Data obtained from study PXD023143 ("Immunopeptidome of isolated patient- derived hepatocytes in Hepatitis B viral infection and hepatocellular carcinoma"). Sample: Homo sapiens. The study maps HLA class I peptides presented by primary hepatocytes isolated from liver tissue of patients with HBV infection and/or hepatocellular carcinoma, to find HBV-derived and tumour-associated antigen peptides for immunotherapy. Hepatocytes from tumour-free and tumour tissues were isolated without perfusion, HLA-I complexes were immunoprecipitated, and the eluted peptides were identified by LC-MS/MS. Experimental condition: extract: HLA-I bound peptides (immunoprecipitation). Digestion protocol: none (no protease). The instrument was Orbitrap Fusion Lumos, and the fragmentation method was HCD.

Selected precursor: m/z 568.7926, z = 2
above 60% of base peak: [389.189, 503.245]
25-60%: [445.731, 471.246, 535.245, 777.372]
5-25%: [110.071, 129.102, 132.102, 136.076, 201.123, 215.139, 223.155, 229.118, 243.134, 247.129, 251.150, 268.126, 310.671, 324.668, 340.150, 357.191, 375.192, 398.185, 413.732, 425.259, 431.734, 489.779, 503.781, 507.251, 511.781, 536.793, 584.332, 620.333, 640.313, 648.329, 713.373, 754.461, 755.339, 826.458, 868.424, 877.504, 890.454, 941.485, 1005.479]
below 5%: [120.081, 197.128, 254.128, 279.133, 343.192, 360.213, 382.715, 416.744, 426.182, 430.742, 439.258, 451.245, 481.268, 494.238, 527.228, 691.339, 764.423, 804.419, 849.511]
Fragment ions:
110.071 H immonium
132.102 y(1)
215.139 internal-LE-CO
223.155 a(2)
229.118 y(2)-H2O
243.134 internal-LE
247.129 y(2)
251.150 b(2)
268.126 b(4)(2+)
324.668 b(5)(2+)
360.213 y(3)
389.189 b(6)(2+)
398.185 b(3)
445.731 b(7)(2+)
471.246 y(4)-H2O
494.238 b(8)-H2O(2+)
503.245 b(8)(2+)
507.251 a(4)
527.228 internal-M[Oxidation]HLE
535.245 b(4)
536.793 precursor-CH4SO(2+)
584.332 y(5)-H2O
620.333 a(5)
648.329 b(5)
713.373 b(6)-CH4SO
777.372 b(6)
826.458 b(7)-CH4SO
868.424 y(7)-H2O
890.454 b(7)
941.485 b(8)-CH4SO
1005.479 b(8)
Shortlist: {"HLM[Oxidation]HLELDI": "near certain, 99%"}
Modified residues: oxidation on M3; Molecular formula: C50H81N13O15S; Share of listed intensity explained: 72%; Cleavages seen: 7 of 8; From protein: NADPH--cytochrome P450 reductase (POR, P16435); Protein positions: 299-307; Observed mass: 1135.571 Da; Residues whose order the peaks leave open: H1-L2